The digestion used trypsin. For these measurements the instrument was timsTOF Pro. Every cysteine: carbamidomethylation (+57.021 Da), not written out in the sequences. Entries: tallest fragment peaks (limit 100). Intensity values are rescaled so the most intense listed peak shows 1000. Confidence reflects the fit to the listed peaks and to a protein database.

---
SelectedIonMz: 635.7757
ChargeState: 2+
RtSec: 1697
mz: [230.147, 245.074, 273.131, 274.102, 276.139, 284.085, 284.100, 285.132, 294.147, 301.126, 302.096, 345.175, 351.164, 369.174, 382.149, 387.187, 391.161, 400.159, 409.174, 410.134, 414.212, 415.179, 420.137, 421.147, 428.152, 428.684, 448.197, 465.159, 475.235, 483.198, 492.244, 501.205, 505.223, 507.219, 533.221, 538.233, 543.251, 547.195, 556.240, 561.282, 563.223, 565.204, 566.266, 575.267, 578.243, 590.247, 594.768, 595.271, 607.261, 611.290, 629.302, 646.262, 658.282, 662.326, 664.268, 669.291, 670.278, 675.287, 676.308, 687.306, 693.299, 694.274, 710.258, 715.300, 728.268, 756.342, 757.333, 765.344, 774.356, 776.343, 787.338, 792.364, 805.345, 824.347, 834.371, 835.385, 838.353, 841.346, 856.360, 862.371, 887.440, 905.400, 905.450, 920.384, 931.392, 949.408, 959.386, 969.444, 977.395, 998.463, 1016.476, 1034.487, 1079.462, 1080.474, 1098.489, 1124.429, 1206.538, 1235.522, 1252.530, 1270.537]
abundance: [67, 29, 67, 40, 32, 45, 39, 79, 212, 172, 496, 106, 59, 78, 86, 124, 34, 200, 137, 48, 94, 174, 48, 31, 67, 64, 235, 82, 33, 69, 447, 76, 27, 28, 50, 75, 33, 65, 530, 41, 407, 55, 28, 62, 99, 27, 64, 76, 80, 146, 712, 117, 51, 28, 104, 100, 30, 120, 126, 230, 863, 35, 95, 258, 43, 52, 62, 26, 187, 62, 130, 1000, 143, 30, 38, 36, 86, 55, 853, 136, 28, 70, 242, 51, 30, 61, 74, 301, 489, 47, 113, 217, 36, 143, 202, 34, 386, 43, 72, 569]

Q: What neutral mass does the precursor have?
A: 1269.537 Da, obtained as 2 × (m/z − 1.00728).

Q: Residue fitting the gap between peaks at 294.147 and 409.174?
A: The residue matching the gap of 115.027 is aspartate (D), residue mass 115.027.

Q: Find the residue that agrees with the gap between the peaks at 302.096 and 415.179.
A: Peak-to-peak difference 113.083; matches leucine or isoleucine (L/I), residue mass 113.084.

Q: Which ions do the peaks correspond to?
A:
mz,ion
792.364,y6-CH4SO
693.299,y5
856.360,y6
629.302,y5-CH4SO
1270.537,p
556.240,y4
302.096,b3
977.395,b8
492.244,y4-CH4SO
563.223,YHFD internal
969.444,y7
715.300,b6
905.450,y7-CH4SO
448.197,YHF internal
687.306,a6
1034.487,y8-CH4SO
294.147,y2
1098.489,y8
400.159,HFD internal
415.179,b4
1080.474,y8-H2O
409.174,y3
862.371,b7
387.187,a4
675.287,y5-H2O
345.175,y3-CH4SO
578.243,b5
414.212,IYH internal
838.353,y6-H2O
607.261,y9++
538.233,y4-H2O
959.386,b8-H2O
230.147,y2-CH4SO
547.195,HFDM[Oxidation] internal
428.684,y6++
410.134,FDM[Oxidation] internal
284.085,b3-H2O
561.282,IYHF internal
274.102,a3
834.371,a7
1124.429,b9
391.161,y3-H2O
543.251,EIYH internal

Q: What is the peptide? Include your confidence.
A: GDEIYHFDM[Oxidation]K
Match probability: 99%

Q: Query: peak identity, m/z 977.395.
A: That's b8 at m/z 977.395, in other words the first 8 residues (GDEIYHFD), charge 1+.